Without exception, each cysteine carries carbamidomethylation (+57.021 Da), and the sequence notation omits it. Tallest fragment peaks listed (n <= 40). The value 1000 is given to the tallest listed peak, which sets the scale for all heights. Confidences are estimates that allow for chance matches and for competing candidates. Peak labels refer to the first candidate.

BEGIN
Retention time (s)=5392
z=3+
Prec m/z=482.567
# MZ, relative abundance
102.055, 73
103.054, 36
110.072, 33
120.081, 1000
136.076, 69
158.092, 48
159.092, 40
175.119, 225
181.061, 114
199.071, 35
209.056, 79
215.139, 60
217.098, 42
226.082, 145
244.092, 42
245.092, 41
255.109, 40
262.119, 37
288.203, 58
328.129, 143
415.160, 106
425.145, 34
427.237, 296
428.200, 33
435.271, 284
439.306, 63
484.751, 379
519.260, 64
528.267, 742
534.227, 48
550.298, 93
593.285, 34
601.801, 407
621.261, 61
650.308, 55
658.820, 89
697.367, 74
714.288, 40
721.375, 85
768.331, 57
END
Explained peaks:
  175.119 y1 +R
  288.203 y2 +I
  435.271 y3 +F
  550.298 y4 +D
  697.367 y5 +F
  427.237 y6++ +R
  484.751 y7++ +D
  528.267 y8++ +S
  601.801 y9++ +F
  658.820 y10++ +N
  244.092 b2 +EN
  158.092 y1-NH3
  519.260 y8-H2O++
  593.285 y9-NH3++
  650.308 y10-NH3++
  226.082 b2-H2O
  102.055 a1
  262.119 internal NF
  534.227 internal DRFD
  120.081 imm. F
Possible sequences:
* ENFSDRFDFIR	0.99
Monoisotopic mass: 1444.6735 Da
Matched intensity: 78%
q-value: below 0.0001
Neutral mass: 1444.679 Da

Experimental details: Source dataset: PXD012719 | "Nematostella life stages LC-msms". Species: Nematostella vectensis. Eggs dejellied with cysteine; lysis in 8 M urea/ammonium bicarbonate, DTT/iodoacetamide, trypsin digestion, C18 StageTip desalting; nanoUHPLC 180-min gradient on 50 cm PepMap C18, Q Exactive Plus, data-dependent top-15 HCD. Peptides were generated by digestion with trypsin. Fragmentation mode: HCD.